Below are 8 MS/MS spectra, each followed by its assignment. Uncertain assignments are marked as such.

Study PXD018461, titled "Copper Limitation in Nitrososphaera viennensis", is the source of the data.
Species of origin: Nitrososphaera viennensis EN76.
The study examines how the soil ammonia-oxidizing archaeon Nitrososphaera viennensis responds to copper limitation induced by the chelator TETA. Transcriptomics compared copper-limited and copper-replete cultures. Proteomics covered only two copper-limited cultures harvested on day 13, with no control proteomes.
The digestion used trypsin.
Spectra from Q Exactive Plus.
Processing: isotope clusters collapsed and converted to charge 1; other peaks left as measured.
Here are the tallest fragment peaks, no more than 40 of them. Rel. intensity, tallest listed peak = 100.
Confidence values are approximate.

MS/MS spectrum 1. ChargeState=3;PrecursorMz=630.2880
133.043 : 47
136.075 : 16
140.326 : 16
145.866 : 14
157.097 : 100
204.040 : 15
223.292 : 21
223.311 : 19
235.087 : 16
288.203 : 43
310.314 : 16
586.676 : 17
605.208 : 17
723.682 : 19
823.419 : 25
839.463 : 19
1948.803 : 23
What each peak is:
288.203 y2 +LR
823.419 y6
157.097 a2
133.043 imm. C(cam)
136.075 imm. Y
Leading candidate: SPC(+57.02)GQGTNTYDKYELR
Est. probability: 60%
Also possible: none

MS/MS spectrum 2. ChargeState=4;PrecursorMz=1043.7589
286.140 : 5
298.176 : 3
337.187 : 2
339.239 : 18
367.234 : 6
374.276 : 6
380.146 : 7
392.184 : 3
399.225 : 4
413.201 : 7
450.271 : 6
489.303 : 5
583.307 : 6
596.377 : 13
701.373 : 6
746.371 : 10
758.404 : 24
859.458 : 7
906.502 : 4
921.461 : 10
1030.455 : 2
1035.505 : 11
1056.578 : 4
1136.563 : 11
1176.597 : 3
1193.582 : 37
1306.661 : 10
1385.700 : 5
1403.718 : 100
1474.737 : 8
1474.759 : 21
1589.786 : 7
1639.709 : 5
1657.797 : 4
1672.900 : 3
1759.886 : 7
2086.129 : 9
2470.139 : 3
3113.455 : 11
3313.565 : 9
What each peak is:
374.276 y3 +VKK
489.303 y4 +D
701.373 y6 +PD
758.404 y7 +G
921.461 y8 +Y
1035.505 y9 +N
1136.563 y10 +T
1193.582 y11 +G
1306.661 y12 +L
1403.718 y13 +P
1474.759 y14 +A
1589.786 y15 +D
1759.886 y17 +GL
1176.597 y23(2+)
3113.455 y29
3313.565 y31 +SI
367.234 b4
583.307 b6 +TD
746.371 b7 +Y
859.458 b8 +L
2470.139 b23
1385.700 y13-H2O
450.271 b5-H2O
339.239 a4
286.140 int. GLD
298.176 int. PVT
380.146 int. TDY
392.184 int. DYL
399.225 int. LGLD
413.201 int. PVTD
Leading candidate: LGPVTDYLSINENEC(+57.02)DHLASALGLDAPLGTNYGPDDVKK
Est. probability: 99%
Also possible: none
Backbone bonds with an ion: 20 of 38
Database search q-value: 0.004

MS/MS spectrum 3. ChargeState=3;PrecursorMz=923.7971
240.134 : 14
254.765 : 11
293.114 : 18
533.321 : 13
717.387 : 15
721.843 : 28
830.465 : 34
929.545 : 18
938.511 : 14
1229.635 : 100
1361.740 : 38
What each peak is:
533.321 y5
938.511 y8 +EYI
1229.635 y11 +GAY
293.114 int. YE
Leading candidate: EFQKVQYAFDNAVGAYEYISLVSK
Est. probability: 60%
Also possible: none

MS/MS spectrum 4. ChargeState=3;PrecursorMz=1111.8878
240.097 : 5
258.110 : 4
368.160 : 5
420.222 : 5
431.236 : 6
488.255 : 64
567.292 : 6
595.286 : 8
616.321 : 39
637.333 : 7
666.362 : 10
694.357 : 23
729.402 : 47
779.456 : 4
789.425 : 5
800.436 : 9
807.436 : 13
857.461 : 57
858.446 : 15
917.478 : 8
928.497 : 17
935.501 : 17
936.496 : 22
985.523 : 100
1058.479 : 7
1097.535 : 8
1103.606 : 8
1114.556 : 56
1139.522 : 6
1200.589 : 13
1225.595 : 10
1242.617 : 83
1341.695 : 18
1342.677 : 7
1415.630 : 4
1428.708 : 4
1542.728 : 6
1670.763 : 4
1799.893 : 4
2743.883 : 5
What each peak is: no ion series assigned
Leading candidate: no peptide assigned

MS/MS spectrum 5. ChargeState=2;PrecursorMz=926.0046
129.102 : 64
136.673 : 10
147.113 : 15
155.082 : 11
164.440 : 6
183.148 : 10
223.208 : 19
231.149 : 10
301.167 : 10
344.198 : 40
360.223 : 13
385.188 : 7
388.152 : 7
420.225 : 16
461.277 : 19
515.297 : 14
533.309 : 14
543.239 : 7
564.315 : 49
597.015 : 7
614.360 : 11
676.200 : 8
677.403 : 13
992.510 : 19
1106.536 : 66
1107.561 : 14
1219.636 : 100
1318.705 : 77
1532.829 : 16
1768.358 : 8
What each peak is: no ion series assigned
Leading candidate: no reliable match

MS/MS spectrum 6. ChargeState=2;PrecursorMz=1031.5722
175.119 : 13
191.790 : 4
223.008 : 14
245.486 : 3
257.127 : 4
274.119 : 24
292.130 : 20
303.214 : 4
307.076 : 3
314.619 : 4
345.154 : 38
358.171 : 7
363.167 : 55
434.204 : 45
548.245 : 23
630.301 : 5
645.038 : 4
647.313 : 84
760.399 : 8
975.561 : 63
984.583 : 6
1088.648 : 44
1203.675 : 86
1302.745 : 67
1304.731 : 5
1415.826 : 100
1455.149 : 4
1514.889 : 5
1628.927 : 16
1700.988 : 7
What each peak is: no ion series assigned
Leading candidate: no reliable match

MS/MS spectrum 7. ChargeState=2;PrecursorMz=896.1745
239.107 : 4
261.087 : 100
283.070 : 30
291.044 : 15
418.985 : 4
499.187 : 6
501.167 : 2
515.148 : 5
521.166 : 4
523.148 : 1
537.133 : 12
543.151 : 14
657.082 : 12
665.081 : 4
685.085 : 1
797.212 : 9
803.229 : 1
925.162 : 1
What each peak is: no ion series assigned
Leading candidate: no confident match

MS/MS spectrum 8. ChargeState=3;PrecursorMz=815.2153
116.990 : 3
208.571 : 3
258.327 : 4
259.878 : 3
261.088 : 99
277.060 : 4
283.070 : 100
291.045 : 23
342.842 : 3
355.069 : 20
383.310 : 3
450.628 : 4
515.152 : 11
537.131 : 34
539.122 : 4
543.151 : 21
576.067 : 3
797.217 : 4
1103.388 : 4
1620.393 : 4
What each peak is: no ion series assigned
Leading candidate: not identified